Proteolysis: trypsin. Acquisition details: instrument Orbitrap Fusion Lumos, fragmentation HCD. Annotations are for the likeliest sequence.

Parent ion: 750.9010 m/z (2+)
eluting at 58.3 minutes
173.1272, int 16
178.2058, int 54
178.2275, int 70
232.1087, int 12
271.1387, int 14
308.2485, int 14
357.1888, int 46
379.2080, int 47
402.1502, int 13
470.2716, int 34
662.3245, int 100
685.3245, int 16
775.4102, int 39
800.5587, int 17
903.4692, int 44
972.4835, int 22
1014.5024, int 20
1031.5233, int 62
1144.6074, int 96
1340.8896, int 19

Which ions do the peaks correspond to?
662.32 -> y6 | 1144.61 -> y10 | 1031.52 -> y9 | 379.21 -> y3 | 357.19 -> b2 | 903.47 -> y8 | 775.41 -> y7 | 470.27 -> b3 | 1014.50 -> y9-NH3

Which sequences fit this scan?
  NK(+114.04)LQQLPADFGR	0.99

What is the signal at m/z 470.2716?
mz=470.2716; ion=b3; description=the first 3 residues (NKL), charge 1+

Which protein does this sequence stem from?
Leucine-rich repeat-containing protein 59 (LRRC59, Q96AG4), residues 72 to 83.

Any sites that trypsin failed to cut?
It has none.

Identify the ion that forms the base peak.
The peak at m/z 662.3245 is assigned to y6, which represents the last 6 residues (PADFGR), charge 1+.